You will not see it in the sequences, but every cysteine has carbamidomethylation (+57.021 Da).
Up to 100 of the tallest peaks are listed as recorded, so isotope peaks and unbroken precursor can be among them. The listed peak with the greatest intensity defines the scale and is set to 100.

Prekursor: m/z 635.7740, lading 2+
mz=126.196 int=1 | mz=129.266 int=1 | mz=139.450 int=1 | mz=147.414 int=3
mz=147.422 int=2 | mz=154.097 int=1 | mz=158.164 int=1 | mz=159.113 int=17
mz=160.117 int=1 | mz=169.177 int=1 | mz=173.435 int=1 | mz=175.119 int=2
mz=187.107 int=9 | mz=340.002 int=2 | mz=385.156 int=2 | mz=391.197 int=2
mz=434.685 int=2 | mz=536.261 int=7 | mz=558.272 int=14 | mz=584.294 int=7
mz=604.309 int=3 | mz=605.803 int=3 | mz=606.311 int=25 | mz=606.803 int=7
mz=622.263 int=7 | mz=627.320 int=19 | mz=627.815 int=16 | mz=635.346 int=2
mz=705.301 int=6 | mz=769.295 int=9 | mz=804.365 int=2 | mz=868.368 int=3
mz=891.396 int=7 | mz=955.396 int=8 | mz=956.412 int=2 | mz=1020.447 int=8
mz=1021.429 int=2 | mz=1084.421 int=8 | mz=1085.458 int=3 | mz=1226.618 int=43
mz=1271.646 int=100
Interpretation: SVESVM[+15.9949]CASER 99%
Molecular formula: C48H83N15O21S2
Calculated monoisotopic mass: 1269.5329 Da
Intensity explained: 26%
Backbone bonds with an ion: 7 of 10
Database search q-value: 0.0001
Observed mass: 1269.533 Da
Residues the ladder does not order: S1-V2, C7-A8, S9-E10
Fragment assignments:
175.119  y1
391.197  y3
622.263  y5
769.295  y6
385.156  y6++
868.368  y7
434.685  y7++
955.396  y8
1084.421  y9
187.107  b2
705.301  y6-CH4SO
804.365  y7-CH4SO
891.396  y8-CH4SO
1020.447  y9-CH4SO
159.113  a2
160.117  a2 M+1

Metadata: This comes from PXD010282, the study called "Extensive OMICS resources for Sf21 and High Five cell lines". The study's record names Spodoptera frugiperda and Trichoplusia ni. The sample: strain: High Five; material: cells; extract: tryptic peptides, high pH reversed-phase prefractionated; method: MaxQuant Andromeda peak list, HCD FTMS. The digest was prepared with trypsin. Fragment peaks have been charge-reduced to 1+ wherever their charge could be determined.